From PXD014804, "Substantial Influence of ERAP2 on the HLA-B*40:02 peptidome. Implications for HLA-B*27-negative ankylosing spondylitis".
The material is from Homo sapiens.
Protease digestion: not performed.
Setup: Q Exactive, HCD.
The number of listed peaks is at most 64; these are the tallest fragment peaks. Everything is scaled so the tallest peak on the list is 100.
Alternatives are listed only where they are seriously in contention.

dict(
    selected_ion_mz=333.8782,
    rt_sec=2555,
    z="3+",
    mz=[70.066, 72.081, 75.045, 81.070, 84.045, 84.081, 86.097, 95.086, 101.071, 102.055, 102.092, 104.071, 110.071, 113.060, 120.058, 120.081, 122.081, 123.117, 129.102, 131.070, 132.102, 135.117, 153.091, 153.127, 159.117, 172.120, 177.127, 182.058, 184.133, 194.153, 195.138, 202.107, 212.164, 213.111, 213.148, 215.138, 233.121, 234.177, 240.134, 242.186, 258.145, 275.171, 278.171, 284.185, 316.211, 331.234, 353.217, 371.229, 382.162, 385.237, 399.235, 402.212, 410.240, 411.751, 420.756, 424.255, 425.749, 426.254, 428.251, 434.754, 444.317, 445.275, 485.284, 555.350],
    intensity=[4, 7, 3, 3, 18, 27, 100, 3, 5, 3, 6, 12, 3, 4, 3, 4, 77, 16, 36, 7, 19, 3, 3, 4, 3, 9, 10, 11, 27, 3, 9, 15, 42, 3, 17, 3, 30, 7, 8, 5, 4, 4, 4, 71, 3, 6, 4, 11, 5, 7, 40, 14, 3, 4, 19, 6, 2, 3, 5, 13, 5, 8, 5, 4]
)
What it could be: {"KEIGQLKAI": "confident"}
Matched intensity: 27% | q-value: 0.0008 | From protein: Vacuolar protein sorting-associated protein 41 homolog (VPS41, P49754) | Protein positions: 437-445 | Organism: Homo sapiens | Stretches of unproven order: K1-E2, K7-A8
Ion assignments: imm(E-H2O) (84.045); imm(K-NH3) (84.081); imm(L/I) (86.097); imm(Q) (101.071); imm(E) (102.055); y1 (132.102); b2-H2O (240.134); b2 (258.145); y3 (331.234); b3-H2O (353.217); b3 (371.229); b4-H2O (410.240); b8-NH3²⁺ (426.254); b4 (428.251); y4 (444.317); y5-NH3 (555.350)